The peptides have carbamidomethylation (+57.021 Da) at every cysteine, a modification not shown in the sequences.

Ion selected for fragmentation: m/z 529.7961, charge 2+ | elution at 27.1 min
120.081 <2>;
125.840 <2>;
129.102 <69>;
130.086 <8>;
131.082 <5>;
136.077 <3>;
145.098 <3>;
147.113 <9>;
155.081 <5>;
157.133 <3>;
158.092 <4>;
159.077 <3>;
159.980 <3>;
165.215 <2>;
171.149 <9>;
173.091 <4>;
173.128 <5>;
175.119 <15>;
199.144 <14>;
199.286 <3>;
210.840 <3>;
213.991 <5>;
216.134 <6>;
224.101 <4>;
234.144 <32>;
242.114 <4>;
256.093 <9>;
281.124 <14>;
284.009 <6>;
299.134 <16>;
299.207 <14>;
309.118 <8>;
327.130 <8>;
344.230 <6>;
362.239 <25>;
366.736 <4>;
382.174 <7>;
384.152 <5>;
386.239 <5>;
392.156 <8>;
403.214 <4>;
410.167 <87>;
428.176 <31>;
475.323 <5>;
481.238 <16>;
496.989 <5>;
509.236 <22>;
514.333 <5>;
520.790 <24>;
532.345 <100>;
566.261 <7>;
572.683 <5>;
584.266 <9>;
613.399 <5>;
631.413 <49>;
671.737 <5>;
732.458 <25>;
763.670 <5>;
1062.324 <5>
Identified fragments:
mz,ion
147.113,y1+ +K
234.144,y2+ +S
362.239,y3+ +K
475.323,y4+ +L
532.345,y5+ +G
631.413,y6+ +V
732.458,y7+ +T
366.736,y7++
256.093,b3+ +[-17.0265]-QGS
327.130,b4+ +A
428.176,b5+ +T
584.266,b7+ +VG
129.102,y1-H2O+
130.086,y1-NH3+
216.134,y2-H2O+
344.230,y3-H2O+
514.333,y5-H2O+
613.399,y6-H2O+
309.118,b4-H2O+
410.167,b5-H2O+
509.236,b6-H2O+
566.261,b7-H2O+
299.134,a4+
520.790,precursor-H2O++
131.082,int(SA-CO)
145.098,int(AT-CO)
155.081,int(AT-H2O)
159.077,int(SA)
173.091,int(AT)
299.207,int(GLK)
386.239,int(GLKS)
Sequence: [-17.0265]-QGSATVGLKSK (confidence 0.99)
Chemical formula: C45H79N13O16
Calculated mass: 1057.5768 Da
Intensity explained: 78%
Backbone bonds with an ion: 8 of 10
Source protein: Proteasome subunit alpha type-1 (PSMA1, P25786)
Residues: 31-41
Species: Homo sapiens
Order not shown by the fragments: Q1-S3

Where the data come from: Species: Homo sapiens. The protease used was trypsin. Fragmentation method: HCD.